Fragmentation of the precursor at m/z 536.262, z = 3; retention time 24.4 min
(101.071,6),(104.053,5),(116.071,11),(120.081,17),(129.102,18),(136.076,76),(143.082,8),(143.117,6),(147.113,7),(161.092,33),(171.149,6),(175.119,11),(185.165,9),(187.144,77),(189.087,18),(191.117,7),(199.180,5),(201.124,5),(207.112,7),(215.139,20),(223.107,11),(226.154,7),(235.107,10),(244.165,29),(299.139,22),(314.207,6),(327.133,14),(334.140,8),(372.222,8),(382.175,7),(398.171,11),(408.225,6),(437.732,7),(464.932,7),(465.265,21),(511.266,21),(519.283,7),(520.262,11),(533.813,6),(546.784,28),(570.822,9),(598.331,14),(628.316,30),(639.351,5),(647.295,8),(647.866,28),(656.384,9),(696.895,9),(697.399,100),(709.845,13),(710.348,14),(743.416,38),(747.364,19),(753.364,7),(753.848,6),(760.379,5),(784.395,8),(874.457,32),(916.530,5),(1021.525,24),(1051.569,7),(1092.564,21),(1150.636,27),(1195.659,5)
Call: TSYYAFMSQRPQK [98%]
Modified residues: none
Formula: C72H107N19O21S
Matched intensity: 45%
Cleavages seen: 10 of 12
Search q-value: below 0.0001
Protein match: Glycoside hydrolase family 2 sugar binding (Amuc_0539, B2UP07)
Position in protein: 621-633
Precursor neutral mass: 1605.764 Da
Peak labels:
136.076,imm(Y)
743.416,y6
161.092,a2
874.457,y7
628.316,y10++
546.784,y9++
1021.525,y8
1092.564,y9
511.266,y8++
129.102,y1-H2O
189.087,b2
120.081,imm(F)
710.348,y11++ iso1
709.845,y11++
398.171,internal YYA
656.384,y5
334.140,b3-H2O
372.222,y3
147.113,y1
382.175,internal YAF
753.364,y12++
437.732,y7++
101.071,imm(Q)
639.351,y5-NH3
104.053,imm(M)

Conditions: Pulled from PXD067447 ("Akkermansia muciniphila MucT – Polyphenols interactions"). In terms of species, the sample is from Akkermansia muciniphila ATCC BAA-835. The protease used was trypsin. Instrument and fragmentation method: Orbitrap Exploris 480, HCD.